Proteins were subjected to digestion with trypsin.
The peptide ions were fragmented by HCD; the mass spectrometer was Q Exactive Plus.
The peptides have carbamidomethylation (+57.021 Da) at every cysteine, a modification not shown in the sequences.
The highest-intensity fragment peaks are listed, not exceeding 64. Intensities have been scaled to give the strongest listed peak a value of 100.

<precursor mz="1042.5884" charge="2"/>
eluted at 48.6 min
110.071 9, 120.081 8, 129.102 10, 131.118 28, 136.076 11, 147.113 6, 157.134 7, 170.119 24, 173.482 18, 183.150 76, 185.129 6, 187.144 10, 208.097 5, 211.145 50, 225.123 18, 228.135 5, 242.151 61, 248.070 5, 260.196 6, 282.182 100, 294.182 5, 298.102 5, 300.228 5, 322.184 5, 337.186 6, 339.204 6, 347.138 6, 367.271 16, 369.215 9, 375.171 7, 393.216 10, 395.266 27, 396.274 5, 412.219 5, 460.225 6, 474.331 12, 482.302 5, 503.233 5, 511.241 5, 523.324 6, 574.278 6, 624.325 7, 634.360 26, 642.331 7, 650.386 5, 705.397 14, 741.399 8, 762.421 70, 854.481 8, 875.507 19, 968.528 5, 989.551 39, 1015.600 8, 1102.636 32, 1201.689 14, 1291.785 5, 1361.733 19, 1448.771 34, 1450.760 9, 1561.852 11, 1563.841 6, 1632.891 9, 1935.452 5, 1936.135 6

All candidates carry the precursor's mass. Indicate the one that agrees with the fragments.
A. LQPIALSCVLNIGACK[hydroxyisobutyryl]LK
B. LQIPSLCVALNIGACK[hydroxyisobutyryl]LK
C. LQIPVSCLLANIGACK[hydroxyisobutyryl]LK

A: LQPIALSCVLNIGACK[hydroxyisobutyryl]LK. Ion types: b and y; matched: 17 for A, 11 for B and 10 for C.

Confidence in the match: good, 90%
Peak annotations:
mz,ion
147.113,y1+ +K
260.196,y2+ +L
474.331,y3+ +K[hydroxyisobutyryl]
634.360,y4+ +C
705.397,y5+ +A
762.421,y6+ +G
875.507,y7+ +I
989.551,y8+ +N
1102.636,y9+ +L
1201.689,y10+ +V
1361.733,y11+ +C
1448.771,y12+ +S
1561.852,y13+ +L
1632.891,y14+ +A
242.151,b2+ +LQ
339.204,b3+ +P
523.324,b5+ +IA
129.102,y1-H2O+
225.123,b2-NH3+
157.134,int. IA-CO
183.150,int. PI-CO
185.129,int. IA
211.145,int. PI
228.135,int. LN
248.070,int. SC
282.182,int. PIA
347.138,int. SCV
375.171,int. CK[hydroxyisobutyryl]
395.266,int. PIAL
460.225,int. LSCV
482.302,int. PIALS
503.233,int. GACK[hydroxyisobutyryl]
642.331,int. PIALSC